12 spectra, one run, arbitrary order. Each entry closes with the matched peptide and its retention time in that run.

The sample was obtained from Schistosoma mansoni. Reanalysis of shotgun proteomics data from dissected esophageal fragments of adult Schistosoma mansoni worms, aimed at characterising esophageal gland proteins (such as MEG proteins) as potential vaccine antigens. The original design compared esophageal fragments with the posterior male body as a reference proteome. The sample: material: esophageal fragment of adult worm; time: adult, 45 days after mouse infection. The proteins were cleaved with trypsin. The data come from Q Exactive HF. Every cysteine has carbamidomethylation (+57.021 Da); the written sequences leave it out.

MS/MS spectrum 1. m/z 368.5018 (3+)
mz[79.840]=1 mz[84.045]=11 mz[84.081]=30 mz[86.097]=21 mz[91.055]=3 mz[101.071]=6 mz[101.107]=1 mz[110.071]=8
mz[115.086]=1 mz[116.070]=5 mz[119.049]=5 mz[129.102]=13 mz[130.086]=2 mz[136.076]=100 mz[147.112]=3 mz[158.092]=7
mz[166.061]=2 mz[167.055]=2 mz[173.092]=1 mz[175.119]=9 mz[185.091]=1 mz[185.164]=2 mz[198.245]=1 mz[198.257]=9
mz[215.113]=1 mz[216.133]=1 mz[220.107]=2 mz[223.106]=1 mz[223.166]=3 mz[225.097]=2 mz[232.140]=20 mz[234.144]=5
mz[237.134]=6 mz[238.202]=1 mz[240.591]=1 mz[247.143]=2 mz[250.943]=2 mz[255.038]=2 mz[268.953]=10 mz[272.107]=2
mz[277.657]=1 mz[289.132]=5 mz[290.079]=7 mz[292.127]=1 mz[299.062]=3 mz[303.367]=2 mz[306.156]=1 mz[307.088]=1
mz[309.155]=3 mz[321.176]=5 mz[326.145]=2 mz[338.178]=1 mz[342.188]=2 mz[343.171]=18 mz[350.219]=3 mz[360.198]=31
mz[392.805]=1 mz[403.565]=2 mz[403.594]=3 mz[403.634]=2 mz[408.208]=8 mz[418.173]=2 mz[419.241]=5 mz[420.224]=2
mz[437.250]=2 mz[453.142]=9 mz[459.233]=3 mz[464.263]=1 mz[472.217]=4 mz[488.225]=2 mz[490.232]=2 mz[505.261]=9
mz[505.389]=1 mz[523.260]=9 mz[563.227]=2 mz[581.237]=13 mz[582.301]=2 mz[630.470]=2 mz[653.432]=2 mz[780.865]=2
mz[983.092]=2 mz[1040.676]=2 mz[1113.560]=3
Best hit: KCEYYQGR (99%)
Annotated peaks: 84.05 [imm(E-H2O)], 84.08 [imm(K-NH3)], 101.07 [imm(Q)], 101.11 [a(1)], 136.08 [imm(Y)], 158.09 [y(1)-NH3], 175.12 [y(1)], 215.11 [y(2)-NH3], 232.14 [y(2)], 272.11 [b(2)-NH3], 289.13 [b(2)], 290.08 [internal-CE], 292.13 [internal-YQ], 342.19 [y(3)-H2O], 343.17 [y(3)-NH3], 360.20 [y(3)], 418.17 [b(3)], 453.14 [internal-CEY], 523.26 [y(4)], 563.23 [b(4)-H2O], 581.24 [b(4)]
Recorded at 19.0 min

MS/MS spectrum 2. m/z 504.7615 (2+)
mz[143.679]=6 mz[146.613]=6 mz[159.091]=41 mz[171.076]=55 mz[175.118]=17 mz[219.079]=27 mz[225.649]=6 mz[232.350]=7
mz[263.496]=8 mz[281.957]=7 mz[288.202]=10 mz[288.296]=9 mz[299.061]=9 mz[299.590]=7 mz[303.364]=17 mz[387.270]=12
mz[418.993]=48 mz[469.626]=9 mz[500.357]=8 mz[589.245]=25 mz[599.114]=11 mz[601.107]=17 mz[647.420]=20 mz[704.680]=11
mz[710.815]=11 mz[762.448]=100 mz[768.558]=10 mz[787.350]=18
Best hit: DMDFLVIR (99%)
Annotated peaks: 175.12 [y(1)], 219.08 [a(2)], 288.20 [y(2)], 387.27 [y(3)], 500.36 [y(4)], 647.42 [y(5)], 762.45 [y(6)]
Recorded at 69.4 min

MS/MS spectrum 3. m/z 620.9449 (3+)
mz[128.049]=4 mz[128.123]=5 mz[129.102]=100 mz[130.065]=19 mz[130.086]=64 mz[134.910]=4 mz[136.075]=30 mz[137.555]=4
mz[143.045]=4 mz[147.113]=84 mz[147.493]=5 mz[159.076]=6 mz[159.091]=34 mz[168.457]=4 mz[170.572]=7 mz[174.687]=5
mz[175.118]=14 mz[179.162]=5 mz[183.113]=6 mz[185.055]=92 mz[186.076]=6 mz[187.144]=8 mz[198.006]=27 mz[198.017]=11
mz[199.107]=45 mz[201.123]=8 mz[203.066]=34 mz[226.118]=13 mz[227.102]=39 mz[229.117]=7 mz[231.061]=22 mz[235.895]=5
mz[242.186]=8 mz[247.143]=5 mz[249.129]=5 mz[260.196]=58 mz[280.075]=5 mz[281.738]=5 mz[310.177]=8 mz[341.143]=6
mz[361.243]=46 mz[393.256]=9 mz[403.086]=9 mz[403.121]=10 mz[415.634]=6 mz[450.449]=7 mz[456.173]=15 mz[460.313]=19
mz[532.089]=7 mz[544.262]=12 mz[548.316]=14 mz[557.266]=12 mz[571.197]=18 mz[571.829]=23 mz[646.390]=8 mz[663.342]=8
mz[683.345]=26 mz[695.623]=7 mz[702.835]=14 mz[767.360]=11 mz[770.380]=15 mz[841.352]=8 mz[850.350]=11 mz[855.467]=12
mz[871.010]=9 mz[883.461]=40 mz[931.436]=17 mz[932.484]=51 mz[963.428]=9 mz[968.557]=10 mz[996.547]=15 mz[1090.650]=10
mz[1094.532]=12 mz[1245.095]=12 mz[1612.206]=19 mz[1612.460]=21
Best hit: DDPENDDKGDNWVTIK (99%)
Annotated peaks: 129.10 [y(1)-H2O], 130.09 [y(1)-NH3], 147.11 [y(1)], 159.09 [imm(W)], 203.07 [a(2)], 231.06 [b(2)], 242.19 [y(2)-H2O], 260.20 [y(2)], 341.14 [internal-PEN], 361.24 [y(3)], 456.17 [b(8)-H2O^2+], 460.31 [y(4)], 544.26 [y(14)^3+], 571.20 [b(5)], 646.39 [y(5)], 702.84 [y(12)^2+], 767.36 [y(13)^2+], 932.48 [y(8)]
Recorded at 45.1 min

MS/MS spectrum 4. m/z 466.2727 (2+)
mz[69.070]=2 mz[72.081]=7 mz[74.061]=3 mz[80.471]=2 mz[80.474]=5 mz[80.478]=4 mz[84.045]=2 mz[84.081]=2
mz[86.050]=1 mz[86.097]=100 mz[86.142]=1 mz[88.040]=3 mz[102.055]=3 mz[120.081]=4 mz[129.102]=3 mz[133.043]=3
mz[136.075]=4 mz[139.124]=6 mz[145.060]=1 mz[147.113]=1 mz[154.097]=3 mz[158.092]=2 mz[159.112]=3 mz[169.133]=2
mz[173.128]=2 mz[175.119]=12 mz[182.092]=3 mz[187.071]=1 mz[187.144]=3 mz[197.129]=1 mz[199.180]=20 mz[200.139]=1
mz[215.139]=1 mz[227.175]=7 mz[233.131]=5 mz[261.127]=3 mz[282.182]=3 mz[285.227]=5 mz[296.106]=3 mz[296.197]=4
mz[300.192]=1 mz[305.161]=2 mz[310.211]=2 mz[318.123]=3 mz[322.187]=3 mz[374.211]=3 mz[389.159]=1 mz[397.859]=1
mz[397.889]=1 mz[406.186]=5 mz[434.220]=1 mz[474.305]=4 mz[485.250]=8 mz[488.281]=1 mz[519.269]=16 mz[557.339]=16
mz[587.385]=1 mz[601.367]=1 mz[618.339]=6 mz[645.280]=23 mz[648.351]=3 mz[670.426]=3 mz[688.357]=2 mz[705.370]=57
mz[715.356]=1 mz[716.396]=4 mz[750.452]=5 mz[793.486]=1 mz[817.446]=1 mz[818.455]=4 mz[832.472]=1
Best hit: LLSVLACR (99%)
Annotated peaks: 72.08 [imm(V)], 86.10 [imm(L/I)], 133.04 [imm(C(cam))], 158.09 [y(1)-NH3], 175.12 [y(1)], 199.18 [a(2)], 227.18 [b(2)], 282.18 [internal-LSV-H2O], 296.20 [b(3)-H2O], 300.19 [internal-LSV], 318.12 [y(2)-NH3], 389.16 [y(3)-NH3], 406.19 [y(3)], 519.27 [y(4)], 618.34 [y(5)], 705.37 [y(6)], 818.46 [y(7)]
Recorded at 46.4 min

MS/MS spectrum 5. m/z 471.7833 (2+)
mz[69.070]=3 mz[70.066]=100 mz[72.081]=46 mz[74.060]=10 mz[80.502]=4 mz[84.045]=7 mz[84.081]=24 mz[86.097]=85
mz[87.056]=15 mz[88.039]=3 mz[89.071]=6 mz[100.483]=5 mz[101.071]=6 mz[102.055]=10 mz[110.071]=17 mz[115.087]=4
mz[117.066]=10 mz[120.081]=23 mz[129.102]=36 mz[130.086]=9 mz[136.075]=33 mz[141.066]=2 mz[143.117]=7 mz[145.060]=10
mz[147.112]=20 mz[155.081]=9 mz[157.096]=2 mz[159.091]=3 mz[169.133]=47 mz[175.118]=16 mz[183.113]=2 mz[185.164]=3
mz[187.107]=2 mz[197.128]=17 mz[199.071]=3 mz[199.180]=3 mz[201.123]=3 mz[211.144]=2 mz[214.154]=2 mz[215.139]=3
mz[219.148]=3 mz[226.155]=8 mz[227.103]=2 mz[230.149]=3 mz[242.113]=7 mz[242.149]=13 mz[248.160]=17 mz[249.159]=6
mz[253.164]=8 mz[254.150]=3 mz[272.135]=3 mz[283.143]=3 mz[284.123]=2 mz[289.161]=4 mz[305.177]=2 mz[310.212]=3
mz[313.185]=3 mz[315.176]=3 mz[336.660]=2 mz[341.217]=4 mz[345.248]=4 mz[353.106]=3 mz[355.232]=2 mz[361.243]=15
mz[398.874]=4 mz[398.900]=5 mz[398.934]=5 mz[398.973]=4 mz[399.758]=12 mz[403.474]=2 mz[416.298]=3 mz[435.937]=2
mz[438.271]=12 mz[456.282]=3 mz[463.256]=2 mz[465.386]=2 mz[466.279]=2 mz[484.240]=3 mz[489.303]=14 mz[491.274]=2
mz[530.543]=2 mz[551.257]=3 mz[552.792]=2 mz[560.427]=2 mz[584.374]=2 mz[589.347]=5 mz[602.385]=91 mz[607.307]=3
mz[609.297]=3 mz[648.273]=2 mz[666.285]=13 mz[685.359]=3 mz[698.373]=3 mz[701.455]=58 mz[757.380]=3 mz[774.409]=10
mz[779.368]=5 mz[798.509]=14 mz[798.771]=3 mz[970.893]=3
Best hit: SGPVLQLTK (99%)
Annotated peaks: 70.07 [imm(P)], 72.08 [imm(V)], 74.06 [imm(T)], 84.05 [imm(Q-NH3)], 84.08 [imm(K-NH3)], 86.10 [imm(L/I)], 101.07 [imm(Q)], 117.07 [a(2)], 129.10 [y(1)-H2O], 130.09 [y(1)-NH3], 145.06 [b(2)], 147.11 [y(1)], 155.08 [internal-GP], 169.13 [internal-PV-CO], 197.13 [internal-PV], 214.15 [internal-LQ-CO], 215.14 [internal-LT], 230.15 [y(2)-H2O], 242.11 [b(3)], 242.15 [internal-LQ], 248.16 [y(2)], 254.15 [internal-GPV], 310.21 [internal-PVL], 341.22 [internal-VLQ], 355.23 [internal-LQL], 361.24 [y(3)], 399.76 [y(7)^2+], 438.27 [internal-PVLQ], 456.28 [internal-LQLT], 489.30 [y(4)], 584.37 [y(5)-H2O], 602.39 [y(5)], 701.46 [y(6)], 798.51 [y(7)]
Recorded at 38.7 min

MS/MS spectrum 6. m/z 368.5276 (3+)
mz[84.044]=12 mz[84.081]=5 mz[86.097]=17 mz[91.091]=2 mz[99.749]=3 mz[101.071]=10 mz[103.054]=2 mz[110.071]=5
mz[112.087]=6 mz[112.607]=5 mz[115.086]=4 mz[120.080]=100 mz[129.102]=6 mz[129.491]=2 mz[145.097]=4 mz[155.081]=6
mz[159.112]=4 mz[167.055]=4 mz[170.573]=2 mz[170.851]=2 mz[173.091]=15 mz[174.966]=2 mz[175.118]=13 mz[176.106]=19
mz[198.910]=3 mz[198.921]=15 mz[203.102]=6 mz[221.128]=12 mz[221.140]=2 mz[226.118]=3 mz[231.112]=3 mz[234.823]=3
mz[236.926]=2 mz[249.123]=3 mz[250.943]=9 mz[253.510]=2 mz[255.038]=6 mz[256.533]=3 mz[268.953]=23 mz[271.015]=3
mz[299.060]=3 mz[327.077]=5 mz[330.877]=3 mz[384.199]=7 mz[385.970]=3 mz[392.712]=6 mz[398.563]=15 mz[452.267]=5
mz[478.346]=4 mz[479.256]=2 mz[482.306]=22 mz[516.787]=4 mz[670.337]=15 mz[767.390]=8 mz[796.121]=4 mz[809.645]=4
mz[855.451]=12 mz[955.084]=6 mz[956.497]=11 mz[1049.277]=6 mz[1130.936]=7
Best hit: FTAPQNNRR (99%)
Annotated peaks: 84.04 [imm(Q-NH3)], 101.07 [imm(Q)], 112.09 [imm(R-NH3)], 120.08 [imm(F)], 175.12 [y(1)], 221.13 [a(2)], 231.11 [b(2)-H2O], 249.12 [b(2)], 384.20 [y(6)-NH3^2+], 392.71 [y(6)^2+], 670.34 [y(5)-NH3], 767.39 [y(6)-NH3], 855.45 [y(7)], 956.50 [y(8)]
Recorded at 18.2 min

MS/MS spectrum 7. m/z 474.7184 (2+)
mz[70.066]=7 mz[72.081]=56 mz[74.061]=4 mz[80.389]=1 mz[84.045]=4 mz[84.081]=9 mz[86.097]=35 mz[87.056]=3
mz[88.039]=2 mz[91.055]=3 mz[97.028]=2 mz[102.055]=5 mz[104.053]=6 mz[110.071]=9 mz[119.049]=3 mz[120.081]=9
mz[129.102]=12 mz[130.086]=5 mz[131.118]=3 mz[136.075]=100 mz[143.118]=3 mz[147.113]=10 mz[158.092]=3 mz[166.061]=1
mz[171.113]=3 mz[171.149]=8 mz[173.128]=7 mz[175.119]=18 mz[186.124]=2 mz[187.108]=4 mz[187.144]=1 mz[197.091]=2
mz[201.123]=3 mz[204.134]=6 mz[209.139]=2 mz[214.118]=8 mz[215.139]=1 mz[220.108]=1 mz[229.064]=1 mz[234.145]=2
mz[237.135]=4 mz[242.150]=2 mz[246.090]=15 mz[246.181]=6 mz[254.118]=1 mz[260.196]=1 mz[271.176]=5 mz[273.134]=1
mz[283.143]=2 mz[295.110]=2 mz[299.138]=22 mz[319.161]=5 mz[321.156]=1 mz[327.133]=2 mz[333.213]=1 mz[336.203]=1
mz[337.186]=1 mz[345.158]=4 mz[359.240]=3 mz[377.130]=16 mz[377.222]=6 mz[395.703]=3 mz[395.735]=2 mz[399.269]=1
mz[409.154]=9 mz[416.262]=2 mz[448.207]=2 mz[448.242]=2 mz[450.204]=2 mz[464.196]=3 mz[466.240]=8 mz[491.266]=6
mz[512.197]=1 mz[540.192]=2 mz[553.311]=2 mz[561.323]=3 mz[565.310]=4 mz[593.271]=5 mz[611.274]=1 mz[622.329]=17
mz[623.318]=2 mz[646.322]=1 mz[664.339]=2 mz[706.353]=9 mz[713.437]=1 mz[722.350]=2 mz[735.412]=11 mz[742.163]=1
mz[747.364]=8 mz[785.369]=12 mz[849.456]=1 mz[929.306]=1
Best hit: YYMNMVK (95%)
Annotated peaks: 72.08 [imm(V)], 84.08 [imm(K-NH3)], 87.06 [imm(N)], 104.05 [imm(M)], 129.10 [y(1)-H2O], 130.09 [y(1)-NH3], 136.08 [imm(Y)], 147.11 [y(1)], 246.18 [y(2)], 299.14 [a(2)], 327.13 [b(2)], 345.16 [internal-NMV], 377.13 [internal-MNM], 377.22 [y(3)], 409.15 [internal-YMN], 491.27 [y(4)], 540.19 [internal-YMNM], 785.37 [y(6)]
Probably mixed in: VNLGVGAYR (2+, m/z 474.77): 175.12 [y(1)], 214.12 [b(2)], 466.24 [y(4)], 565.31 [y(5)], 622.33 [y(6)], 735.41 [y(7)], 849.46 [y(8)]
Recorded at 39.1 min

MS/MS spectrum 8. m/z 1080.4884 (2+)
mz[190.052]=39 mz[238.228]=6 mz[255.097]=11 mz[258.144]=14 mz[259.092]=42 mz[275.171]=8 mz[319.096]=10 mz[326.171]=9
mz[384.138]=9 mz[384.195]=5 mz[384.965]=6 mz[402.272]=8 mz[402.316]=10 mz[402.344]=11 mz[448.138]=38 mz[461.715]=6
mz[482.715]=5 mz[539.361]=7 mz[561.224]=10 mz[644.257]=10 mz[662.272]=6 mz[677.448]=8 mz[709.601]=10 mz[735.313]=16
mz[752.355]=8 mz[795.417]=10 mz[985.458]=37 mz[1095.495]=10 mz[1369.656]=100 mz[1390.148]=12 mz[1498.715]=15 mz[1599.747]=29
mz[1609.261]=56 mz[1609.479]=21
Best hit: (ac)-M(ox)EEITEPSSIHITDEDQK (99%)
Annotated peaks: 190.05 [b(1)], 255.10 [b(2)-CH4SO], 258.14 [y(2)-NH3], 259.09 [internal-EE], 275.17 [y(2)], 319.10 [b(2)], 384.14 [b(3)-CH4SO], 448.14 [b(3)], 561.22 [b(4)], 644.26 [b(5)-H2O], 662.27 [b(5)], 735.31 [y(6)], 985.46 [y(8)], 1369.66 [y(12)], 1498.72 [y(13)], 1599.75 [y(14)]
Recorded at 50.9 min

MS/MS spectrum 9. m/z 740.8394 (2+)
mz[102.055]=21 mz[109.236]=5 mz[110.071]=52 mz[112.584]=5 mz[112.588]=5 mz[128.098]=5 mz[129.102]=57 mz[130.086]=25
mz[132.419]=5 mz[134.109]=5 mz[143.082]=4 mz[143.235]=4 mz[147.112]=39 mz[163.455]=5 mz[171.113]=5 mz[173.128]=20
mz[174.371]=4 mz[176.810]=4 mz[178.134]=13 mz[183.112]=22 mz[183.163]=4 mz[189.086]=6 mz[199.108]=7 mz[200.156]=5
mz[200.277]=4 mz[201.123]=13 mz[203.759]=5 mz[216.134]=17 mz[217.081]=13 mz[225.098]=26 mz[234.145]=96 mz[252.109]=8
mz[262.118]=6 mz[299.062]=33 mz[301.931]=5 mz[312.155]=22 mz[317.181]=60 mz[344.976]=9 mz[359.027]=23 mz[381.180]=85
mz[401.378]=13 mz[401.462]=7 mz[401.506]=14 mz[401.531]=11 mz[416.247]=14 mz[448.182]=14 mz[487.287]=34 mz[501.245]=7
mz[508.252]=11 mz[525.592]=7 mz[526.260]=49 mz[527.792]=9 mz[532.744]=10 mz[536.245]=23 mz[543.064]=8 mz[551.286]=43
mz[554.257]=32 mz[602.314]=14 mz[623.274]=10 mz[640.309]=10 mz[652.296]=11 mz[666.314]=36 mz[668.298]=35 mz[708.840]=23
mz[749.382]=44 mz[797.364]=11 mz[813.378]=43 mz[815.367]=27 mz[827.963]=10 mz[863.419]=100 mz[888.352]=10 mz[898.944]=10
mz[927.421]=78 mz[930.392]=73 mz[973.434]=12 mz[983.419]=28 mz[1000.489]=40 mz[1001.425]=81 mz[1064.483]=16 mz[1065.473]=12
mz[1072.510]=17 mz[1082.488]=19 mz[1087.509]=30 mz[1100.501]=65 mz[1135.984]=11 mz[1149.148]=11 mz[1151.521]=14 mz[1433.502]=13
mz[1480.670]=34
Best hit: LSESHNFDAVM(ox)SK (99%)
Annotated peaks: 102.06 [imm(E)], 110.07 [imm(H)], 129.10 [y(1)-H2O], 130.09 [y(1)-NH3], 147.11 [y(1)], 171.11 [internal-AV], 173.13 [a(2)], 183.11 [b(2)-H2O], 189.09 [internal-SE-CO], 201.12 [b(2)], 216.13 [y(2)-H2O], 217.08 [internal-SE], 225.10 [internal-SH], 234.15 [y(2)], 252.11 [internal-HN], 262.12 [internal-NF], 312.16 [b(3)-H2O], 317.18 [y(3)-CH4SO], 381.18 [y(3)], 416.25 [y(4)-CH4SO], 448.18 [internal-NFDA], 487.29 [y(5)-CH4SO], 526.26 [a(5)], 532.74 [y(9)^2+], 536.25 [b(5)-H2O], 551.29 [y(5)], 554.26 [b(5)], 602.31 [y(6)-CH4SO], 640.31 [a(6)], 666.31 [y(6)], 668.30 [b(6)], 708.84 [precursor-CH4SO^2+], 749.38 [y(7)-CH4SO], 797.36 [b(7)-H2O], 813.38 [y(7)], 815.37 [b(7)], 863.42 [y(8)-CH4SO], 927.42 [y(8)], 930.39 [b(8)], 973.43 [a(9)], 983.42 [b(9)-H2O], 1000.49 [y(9)-CH4SO], 1001.43 [b(9)], 1064.48 [y(9)], 1072.51 [a(10)], 1082.49 [b(10)-H2O], 1087.51 [y(10)-CH4SO], 1100.50 [b(10)], 1151.52 [y(10)], 1480.67 [precursor]
Recorded at 28.6 min

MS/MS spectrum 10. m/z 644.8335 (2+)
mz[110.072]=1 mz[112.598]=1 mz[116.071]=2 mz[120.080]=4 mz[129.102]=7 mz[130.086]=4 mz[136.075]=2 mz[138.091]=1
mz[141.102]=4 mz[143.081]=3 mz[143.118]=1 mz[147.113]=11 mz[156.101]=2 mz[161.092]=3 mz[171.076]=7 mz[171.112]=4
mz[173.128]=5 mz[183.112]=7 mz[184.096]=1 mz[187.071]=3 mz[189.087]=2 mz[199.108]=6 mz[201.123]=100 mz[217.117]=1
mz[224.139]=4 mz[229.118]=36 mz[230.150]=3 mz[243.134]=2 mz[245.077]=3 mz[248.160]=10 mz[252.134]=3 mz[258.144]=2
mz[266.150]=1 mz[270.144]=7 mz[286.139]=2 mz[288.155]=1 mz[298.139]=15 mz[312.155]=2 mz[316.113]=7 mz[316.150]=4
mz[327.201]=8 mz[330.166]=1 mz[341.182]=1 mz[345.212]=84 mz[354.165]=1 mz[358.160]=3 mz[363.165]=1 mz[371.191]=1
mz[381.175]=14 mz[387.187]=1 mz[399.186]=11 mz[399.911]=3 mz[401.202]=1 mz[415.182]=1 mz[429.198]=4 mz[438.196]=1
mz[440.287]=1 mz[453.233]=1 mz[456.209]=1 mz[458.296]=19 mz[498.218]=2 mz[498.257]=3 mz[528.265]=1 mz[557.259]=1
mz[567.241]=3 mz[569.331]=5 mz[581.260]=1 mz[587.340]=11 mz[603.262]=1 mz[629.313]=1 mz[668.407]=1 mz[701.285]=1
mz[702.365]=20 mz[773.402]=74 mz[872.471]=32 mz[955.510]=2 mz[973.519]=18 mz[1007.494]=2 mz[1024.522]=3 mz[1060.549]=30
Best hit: DLSTVADELPTK (99%)
Annotated peaks: 129.10 [y(1)-H2O], 130.09 [y(1)-NH3], 143.12 [internal-VA-CO], 147.11 [y(1)], 161.09 [internal-ST-CO], 171.08 [internal-ST-H2O], 171.11 [internal-VA], 187.07 [internal-AD], 189.09 [internal-ST], 199.11 [internal-PT], 201.12 [a(2)], 229.12 [b(2)], 230.15 [y(2)-H2O], 243.13 [internal-EL], 245.08 [internal-DE], 248.16 [y(2)], 286.14 [internal-VAD], 288.16 [a(3)], 298.14 [b(3)-H2O], 316.11 [internal-ADE], 316.15 [b(3)], 327.20 [y(3)-H2O], 345.21 [y(3)], 358.16 [internal-DEL], 387.19 [internal-TVAD], 399.19 [b(4)-H2O], 415.18 [internal-VADE], 429.20 [internal-ADEL], 440.29 [y(4)-H2O], 458.30 [y(4)], 498.26 [b(5)-H2O], 569.33 [y(5)-H2O], 587.34 [y(5)], 702.37 [y(6)], 773.40 [y(7)], 872.47 [y(8)], 955.51 [y(9)-H2O], 973.52 [y(9)], 1060.55 [y(10)]
Recorded at 54.5 min

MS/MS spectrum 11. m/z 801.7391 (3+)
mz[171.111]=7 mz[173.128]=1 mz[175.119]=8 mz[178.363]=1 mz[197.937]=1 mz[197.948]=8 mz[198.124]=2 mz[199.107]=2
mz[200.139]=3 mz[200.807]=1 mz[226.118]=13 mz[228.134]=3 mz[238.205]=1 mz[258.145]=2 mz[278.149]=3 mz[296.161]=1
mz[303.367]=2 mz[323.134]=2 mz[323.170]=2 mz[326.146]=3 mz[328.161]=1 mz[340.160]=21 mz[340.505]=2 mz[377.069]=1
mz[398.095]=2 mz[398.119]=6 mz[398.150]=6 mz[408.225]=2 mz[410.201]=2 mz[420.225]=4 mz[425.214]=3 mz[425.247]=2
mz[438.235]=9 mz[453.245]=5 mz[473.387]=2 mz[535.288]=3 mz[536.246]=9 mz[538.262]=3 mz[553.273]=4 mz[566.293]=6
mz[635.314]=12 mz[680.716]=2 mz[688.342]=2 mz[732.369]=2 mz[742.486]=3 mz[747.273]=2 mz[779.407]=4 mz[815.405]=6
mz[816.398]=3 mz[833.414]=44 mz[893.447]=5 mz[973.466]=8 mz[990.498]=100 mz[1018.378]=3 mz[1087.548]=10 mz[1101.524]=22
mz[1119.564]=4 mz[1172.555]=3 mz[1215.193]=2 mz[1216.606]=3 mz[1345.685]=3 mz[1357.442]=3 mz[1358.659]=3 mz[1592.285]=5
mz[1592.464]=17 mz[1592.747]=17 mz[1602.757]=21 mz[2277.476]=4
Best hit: TPPPPQSQPQNIQPNNVQYQK (99%)
Annotated peaks: 171.11 [a(2)], 198.12 [internal-PQ-CO], 199.11 [b(2)], 200.14 [internal-NI-CO], 226.12 [internal-PQ], 228.13 [internal-NI], 258.15 [y(2)-NH3], 278.15 [b(3)-H2O], 296.16 [b(3)], 323.17 [internal-PPQ], 326.15 [internal-PNN], 328.16 [internal-NNV], 340.16 [internal-PQN], 410.20 [internal-PPQS], 420.23 [y(3)-H2O], 425.21 [internal-PNNV], 438.24 [y(3)], 453.25 [internal-PQNI], 538.26 [internal-PPQSQ], 553.27 [internal-PNNVQ], 566.29 [y(4)], 635.31 [internal-PPPQSQ], 779.41 [y(6)], 815.41 [b(8)-H2O], 833.41 [b(8)], 893.45 [y(7)], 973.47 [y(8)-NH3], 990.50 [y(8)], 1101.52 [y(9)-NH3], 1345.69 [y(11)]
Recorded at 36.3 min

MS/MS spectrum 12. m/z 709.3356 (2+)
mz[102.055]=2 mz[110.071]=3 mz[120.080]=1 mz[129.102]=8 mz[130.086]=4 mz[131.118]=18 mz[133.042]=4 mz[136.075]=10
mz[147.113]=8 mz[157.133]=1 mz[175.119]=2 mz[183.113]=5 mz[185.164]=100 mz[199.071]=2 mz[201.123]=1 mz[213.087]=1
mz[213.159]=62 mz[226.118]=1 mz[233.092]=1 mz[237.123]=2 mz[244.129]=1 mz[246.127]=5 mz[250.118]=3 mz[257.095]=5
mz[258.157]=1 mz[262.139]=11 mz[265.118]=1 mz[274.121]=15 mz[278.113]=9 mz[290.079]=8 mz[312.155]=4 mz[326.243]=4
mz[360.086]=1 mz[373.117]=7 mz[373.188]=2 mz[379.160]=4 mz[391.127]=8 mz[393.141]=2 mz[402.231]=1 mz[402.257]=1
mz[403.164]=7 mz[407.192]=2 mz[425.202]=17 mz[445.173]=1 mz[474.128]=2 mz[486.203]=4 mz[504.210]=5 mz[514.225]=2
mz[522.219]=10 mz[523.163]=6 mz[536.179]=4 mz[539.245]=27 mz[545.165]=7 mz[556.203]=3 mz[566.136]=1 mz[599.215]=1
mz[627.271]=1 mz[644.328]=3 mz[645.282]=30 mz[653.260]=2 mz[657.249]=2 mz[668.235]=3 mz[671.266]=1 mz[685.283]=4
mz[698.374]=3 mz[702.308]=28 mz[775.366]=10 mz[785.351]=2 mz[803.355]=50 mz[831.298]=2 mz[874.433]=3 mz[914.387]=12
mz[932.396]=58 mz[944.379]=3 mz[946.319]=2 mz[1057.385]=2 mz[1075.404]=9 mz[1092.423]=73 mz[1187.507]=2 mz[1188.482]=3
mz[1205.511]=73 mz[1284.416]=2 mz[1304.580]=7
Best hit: LVLCETYNYDK (99%)
Annotated peaks: 102.06 [imm(E)], 129.10 [y(1)-H2O], 130.09 [y(1)-NH3], 133.04 [imm(C(cam))], 136.08 [imm(Y)], 147.11 [y(1)], 185.16 [a(2)], 213.16 [b(2)], 237.12 [internal-TY-CO], 244.13 [y(2)-H2O], 246.13 [internal-LC-CO], 250.12 [internal-YN-CO], 262.14 [y(2)], 265.12 [internal-TY], 274.12 [internal-LC], 278.11 [internal-YN], 290.08 [internal-CE], 326.24 [b(3)], 373.12 [internal-CET-H2O], 373.19 [internal-VLC], 379.16 [internal-TYN], 391.13 [internal-CET], 393.14 [internal-NYD], 403.16 [internal-LCE], 407.19 [y(3)-H2O], 425.20 [y(3)], 504.21 [internal-LCET], 522.22 [y(4)-NH3], 539.25 [y(4)], 556.20 [internal-YNYD], 685.28 [y(5)-NH3], 702.31 [y(5)], 785.35 [y(6)-H2O], 803.36 [y(6)], 914.39 [y(7)-H2O], 932.40 [y(7)], 1075.40 [y(8)-NH3], 1092.42 [y(8)], 1187.51 [y(9)-H2O], 1188.48 [y(9)-NH3], 1205.51 [y(9)], 1304.58 [y(10)]
Recorded at 45.8 min